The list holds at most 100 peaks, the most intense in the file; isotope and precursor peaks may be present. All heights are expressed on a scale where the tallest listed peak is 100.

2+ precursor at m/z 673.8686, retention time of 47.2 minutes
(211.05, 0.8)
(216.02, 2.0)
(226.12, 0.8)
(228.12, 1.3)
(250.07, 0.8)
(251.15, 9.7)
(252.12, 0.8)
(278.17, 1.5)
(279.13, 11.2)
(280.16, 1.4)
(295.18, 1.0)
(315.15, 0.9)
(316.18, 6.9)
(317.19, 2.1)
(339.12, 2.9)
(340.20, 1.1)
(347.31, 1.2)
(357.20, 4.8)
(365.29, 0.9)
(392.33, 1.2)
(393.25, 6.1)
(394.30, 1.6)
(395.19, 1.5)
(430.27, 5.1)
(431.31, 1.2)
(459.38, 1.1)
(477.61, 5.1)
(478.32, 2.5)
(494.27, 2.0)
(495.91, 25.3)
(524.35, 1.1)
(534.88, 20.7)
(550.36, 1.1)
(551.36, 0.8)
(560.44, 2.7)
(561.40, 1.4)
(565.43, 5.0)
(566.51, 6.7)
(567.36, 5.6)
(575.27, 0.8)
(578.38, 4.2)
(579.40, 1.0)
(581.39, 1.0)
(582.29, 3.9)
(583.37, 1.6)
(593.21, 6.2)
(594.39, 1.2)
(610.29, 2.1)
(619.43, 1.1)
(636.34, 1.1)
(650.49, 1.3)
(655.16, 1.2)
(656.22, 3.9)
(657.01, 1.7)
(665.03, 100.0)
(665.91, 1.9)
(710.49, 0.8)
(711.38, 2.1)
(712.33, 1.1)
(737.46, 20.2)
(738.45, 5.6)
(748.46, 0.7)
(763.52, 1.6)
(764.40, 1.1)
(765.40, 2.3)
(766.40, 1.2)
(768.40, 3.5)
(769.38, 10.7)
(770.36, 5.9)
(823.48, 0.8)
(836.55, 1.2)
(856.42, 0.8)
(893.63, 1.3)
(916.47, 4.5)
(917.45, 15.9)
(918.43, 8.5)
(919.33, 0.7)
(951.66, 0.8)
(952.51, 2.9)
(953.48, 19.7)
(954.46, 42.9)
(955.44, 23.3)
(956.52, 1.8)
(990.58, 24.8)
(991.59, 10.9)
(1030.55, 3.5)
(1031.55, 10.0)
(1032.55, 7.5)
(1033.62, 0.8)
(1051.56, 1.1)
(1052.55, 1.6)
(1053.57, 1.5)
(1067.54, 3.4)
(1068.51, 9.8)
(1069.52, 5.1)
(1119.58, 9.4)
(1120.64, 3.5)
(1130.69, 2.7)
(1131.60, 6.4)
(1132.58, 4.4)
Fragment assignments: b3-H2O = 339.12 | b3 = 357.20 | b5-NH3 = 494.27 | y10²⁺ = 495.91 | y11²⁺ = 560.44 | b6-NH3 = 593.21 | b6-NH3+i = 594.39 | b6 = 610.29 | p-H2O²⁺ = 665.03 | y7 = 737.46 | y7+i = 738.45 | y10 = 990.58 | y10+i = 991.59 | b10 = 1030.55 | y11 = 1119.58 | y11+i = 1120.64
Proposed sequence: QVEPGVGISYGLK
Posterior probability: 0.99
Modifications: none
Precursor mass error: -1.1 ppm
Share of listed intensity explained: 39%
Backbone bonds with an ion: 4 of 12
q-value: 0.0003
Taxon: Clostridioides difficile
Observed mass: 1345.723 Da
Order not fixed by the main ion series: Q1-V2, P4-V6, G7-Y10, G11-K13

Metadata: In terms of species, the sample is from Clostridioides difficile 630. Sample conditions: strain: 630Δerm; material: cells; extract: cytosolic protein fraction; medium: brain heart infusion (BHI) complex medium; time: late exponential phase; internal standard: 15N-labelled cells grown on 15N-CDCM. Proteins were digested with trypsin. Instrument: LTQ Orbitrap Velos; fragmentation: CID. The fragment scans are low resolution (about ±0.5 m/z).